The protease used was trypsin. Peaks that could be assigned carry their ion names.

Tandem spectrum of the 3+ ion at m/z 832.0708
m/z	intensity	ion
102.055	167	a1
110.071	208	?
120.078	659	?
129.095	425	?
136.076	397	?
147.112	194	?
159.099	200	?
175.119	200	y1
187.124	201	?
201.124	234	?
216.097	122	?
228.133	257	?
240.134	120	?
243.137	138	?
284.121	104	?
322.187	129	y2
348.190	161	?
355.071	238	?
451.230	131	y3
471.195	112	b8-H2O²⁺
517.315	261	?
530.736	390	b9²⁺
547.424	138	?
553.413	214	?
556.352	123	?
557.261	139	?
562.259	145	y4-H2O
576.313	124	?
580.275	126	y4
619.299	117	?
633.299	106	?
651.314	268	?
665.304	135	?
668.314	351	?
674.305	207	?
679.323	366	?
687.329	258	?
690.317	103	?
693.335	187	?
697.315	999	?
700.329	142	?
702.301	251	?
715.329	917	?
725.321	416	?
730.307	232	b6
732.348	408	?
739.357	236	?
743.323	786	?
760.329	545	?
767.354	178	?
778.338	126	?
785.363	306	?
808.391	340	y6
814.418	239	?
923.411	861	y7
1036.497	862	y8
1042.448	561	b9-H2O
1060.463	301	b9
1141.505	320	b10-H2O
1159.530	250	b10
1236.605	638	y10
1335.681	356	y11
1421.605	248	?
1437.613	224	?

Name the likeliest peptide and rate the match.
  ERDEEATQTVVSILDEVEEFR [confident]